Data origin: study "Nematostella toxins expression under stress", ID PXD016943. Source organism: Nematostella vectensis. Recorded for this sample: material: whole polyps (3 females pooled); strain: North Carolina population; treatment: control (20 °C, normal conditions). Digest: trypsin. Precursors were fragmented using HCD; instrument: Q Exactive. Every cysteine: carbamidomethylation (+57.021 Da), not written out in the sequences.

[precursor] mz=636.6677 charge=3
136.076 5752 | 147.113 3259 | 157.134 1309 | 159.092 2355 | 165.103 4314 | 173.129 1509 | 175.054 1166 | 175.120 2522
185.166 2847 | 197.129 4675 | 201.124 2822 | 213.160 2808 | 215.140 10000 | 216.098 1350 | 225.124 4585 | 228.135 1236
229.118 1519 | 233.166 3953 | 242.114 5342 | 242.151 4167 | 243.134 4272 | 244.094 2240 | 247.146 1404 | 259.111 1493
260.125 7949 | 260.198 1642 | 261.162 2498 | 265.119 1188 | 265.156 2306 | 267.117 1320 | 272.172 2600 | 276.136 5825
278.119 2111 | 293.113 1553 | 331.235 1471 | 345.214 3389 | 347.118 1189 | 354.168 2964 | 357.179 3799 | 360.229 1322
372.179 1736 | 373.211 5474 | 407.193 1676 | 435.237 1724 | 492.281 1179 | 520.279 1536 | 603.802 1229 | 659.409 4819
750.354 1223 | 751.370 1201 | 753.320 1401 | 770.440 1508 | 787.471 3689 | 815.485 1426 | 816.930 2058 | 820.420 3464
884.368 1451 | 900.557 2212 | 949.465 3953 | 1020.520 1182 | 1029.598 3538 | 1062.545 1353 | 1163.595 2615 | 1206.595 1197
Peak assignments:
175.120: y1 +R
820.420: y7
949.465: y8 +E
1062.545: y9 +I
1163.595: y10 +T
816.930: y14(2+)
276.136: b2 +FQ
259.111: b2-17
Peptide: FQIQDITIEGETTEKR (prob. 0.90)
Formula: C82H134N22O30
Error: +9.2 ppm
Share of listed intensity explained: 13%
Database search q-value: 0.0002
Species: Nematostella vectensis
Measured neutral mass: 1906.981 Da
Stretches of unproven order: F1-Q2, I3-I6, G10-K15